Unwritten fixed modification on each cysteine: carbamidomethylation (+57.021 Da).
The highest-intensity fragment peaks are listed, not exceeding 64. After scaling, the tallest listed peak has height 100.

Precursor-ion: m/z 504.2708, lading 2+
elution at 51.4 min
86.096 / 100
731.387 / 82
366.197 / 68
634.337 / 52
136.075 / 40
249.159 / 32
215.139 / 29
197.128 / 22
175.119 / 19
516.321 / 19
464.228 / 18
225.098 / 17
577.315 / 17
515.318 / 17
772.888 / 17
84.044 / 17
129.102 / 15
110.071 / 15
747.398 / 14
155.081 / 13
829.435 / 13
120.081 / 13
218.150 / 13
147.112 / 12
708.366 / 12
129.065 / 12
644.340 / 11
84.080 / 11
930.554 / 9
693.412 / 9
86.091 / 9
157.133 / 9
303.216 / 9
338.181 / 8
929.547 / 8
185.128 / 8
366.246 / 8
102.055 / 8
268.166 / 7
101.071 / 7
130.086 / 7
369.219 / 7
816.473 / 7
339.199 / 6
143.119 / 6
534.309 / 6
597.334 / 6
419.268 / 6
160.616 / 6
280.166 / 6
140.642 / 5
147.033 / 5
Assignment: LYPGLAMSR
Est. probability: 0.99
Mods: none; Molecular formula: C45H74N12O12S; Monoisotopic mass: 1006.5270 Da; Error: +0.1 ppm; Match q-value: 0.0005; Protein: PP2C, putative (TGME49_281580, S8GP58); Position in protein: 569-577; Taxon: Toxoplasma gondii; Neutral mass: 1006.527 Da
Fragment assignments: {"y1 +R": 175.119, "y4 +AMS": 464.228, "y5 +L": 577.315, "y6 +G": 634.337, "y7 +P": 731.387, "y7++": 366.197, "b6-H2O": 597.334, "a2": 249.159, "int. PG": 155.081, "int. LA-CO": 157.133, "int. LA": 185.128, "int. PGL": 268.166, "L/I immonium": 86.096, "Y immonium": 136.075}

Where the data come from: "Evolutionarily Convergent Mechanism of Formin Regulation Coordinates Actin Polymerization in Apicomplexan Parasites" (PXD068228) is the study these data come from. The biological material was derived from Toxoplasma gondii ME49. Proteolysis: trypsin. The data come from Orbitrap Eclipse.